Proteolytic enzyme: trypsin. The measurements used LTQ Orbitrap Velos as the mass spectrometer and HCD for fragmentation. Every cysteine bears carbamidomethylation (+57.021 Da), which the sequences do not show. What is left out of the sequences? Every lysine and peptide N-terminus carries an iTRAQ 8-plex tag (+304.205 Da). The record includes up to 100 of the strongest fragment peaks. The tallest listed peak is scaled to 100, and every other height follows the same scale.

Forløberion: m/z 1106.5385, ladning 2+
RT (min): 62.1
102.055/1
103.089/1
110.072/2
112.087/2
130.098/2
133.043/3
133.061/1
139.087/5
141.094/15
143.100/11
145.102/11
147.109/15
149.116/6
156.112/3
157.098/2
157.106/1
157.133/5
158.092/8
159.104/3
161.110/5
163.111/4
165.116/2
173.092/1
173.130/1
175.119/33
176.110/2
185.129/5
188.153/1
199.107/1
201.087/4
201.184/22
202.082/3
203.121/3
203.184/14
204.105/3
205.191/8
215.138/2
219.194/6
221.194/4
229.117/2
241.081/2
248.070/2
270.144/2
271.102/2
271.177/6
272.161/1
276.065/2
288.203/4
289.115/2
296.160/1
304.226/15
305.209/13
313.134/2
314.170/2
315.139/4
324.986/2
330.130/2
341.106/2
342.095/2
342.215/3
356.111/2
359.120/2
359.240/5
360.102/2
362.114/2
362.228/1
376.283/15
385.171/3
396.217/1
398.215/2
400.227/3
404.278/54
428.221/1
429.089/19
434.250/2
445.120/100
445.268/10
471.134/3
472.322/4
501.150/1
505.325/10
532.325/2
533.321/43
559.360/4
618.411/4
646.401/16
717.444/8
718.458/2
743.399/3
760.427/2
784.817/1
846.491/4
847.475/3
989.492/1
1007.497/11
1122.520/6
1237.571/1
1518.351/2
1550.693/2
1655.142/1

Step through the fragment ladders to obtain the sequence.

Neutral mass 2211.062 Da (precursor m/z 1106.5385, 2+).

y series, read from the C-terminus, beginning at water plus a proton (19.018):
y1 175.119: +156.101 = R
y2 288.203: +113.084 = L/I
y3 359.240: +71.037 = A
y4 472.322: +113.082 = L/I
y5 559.360: +87.038 = S
y7 760.427: +201.067 = perhaps N + S (order unknown)
y8 847.475: +87.048 = S
y9 1007.497: +160.022 = C(+57.02)
y10 1122.520: +115.023 = D
Gap between the last y ion and the whole peptide (MH+): 1089.55 = a gap of unknown composition

The b series is read from the N-terminus and starts from a proton (1.007):
b1 404.278: +403.271 = V with the terminal +304.21
b2 533.321: +129.043 = E
b3 646.401: +113.080 = L/I
b4 717.444: +71.043 = A
b5 846.491: +129.047 = E

Across the two ladders, b 846.491 to the complement of y 1122.520: 244.07 = perhaps D + E (order unknown)

Together the steps give VELAE{244.07}DCS{201.067}SLALR, with each open stretch written as its mass. L is written for L/I.

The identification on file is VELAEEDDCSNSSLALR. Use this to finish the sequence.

244.07: ED, 244.070 by calculation
201.067: NS, 201.075 by calculation
Whole peptide: calculated 2211.063 Da, measured 2211.062.

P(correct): 99%
Peak assignments: immonium E (102.055), immonium R-NH3 (112.087), immonium C(cam) (133.043), y1-H2O+ (157.106), y1-NH3+ (158.092), y1+ (175.119), SNS-H2O internal (271.102), y2-NH3+ (271.177), SLA internal (272.161), y2+ (288.203), SNS internal (289.115), ELA-H2O internal (296.160), cleaved tag (305.209), ELA internal (314.170), AEE internal (330.130), EDD-H2O internal (342.095), y3-NH3+ (342.215), y3+ (359.240), EDD internal (360.102), CSN internal (362.114), a1+ (376.283), b1+ (404.278), y4+ (472.322), a2+ (505.325), b2+ (533.321), y5+ (559.360), a3+ (618.411), b3+ (646.401), b4+ (717.444), b4+ 13C (718.458), y7-NH3+ (743.399), y7+ (760.427), b5+ (846.491), y8+ (847.475), y9-H2O+ (989.492), y9+ (1007.497), y10+ (1122.520), y11+ (1237.571)